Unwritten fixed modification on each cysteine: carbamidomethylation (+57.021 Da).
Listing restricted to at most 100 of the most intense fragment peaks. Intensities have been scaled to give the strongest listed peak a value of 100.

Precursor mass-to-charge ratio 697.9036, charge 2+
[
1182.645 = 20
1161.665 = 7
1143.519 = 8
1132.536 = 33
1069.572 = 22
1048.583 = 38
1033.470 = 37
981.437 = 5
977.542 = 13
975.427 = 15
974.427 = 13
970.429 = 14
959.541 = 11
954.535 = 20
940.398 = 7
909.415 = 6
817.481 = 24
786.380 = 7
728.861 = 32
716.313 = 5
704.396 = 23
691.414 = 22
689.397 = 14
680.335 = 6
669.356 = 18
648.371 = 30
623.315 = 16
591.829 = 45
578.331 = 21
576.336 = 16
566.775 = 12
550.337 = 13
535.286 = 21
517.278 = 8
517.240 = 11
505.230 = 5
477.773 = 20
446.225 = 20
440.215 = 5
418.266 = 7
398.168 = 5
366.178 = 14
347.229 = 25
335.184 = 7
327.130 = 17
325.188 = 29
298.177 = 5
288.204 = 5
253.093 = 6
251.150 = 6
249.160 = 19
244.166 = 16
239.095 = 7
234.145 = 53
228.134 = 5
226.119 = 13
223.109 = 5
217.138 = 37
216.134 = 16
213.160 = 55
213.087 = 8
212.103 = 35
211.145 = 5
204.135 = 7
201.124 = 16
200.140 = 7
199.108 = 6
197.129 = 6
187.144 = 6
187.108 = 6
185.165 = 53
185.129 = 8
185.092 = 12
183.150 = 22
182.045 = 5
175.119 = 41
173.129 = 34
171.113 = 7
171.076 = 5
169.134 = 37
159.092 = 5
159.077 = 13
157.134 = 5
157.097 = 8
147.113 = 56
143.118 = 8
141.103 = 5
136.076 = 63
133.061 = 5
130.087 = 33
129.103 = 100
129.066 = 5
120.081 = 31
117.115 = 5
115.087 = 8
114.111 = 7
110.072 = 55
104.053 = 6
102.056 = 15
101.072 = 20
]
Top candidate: VLLDHIQSAALSK (prob. 99%)
Mods: none; Chemical formula: C62H107N17O19; Precursor mass error: -0.2 ppm
Annotated peaks: 101.07 is Imm-Q, 110.07 is Imm-H, 129.10 is y1-H2O, 130.09 is y1-NH3, 147.11 is y1, 157.13 is int(AL-CO), 159.08 is int(SA), 173.13 is int(LS-CO), 185.13 is int(AL), 185.17 is a2, 201.12 is int(LS), 213.16 is b2, 216.13 is y2-H2O, 234.15 is y2, 251.15 is int(HI), 253.09 is int(DH), 347.23 is y3, 366.18 is int(LDH), 418.27 is y4, 477.77 is y9²⁺, 535.29 is y10²⁺, 550.34 is a5, 576.34 is y6, 578.33 is b5, 591.83 is y11²⁺, 648.37 is y12²⁺, 689.40 is precursor-NH3²⁺, 691.41 is b6, 704.40 is y7, 817.48 is y8, 954.54 is y9, 959.54 is b9-H2O, 977.54 is b9, 1048.58 is b10, 1069.57 is y10, 1161.67 is b11, 1182.65 is y11

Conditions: This sample is of Homo sapiens origin. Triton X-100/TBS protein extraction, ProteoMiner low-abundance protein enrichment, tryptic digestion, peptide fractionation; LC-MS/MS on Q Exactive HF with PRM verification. These are HCD spectra.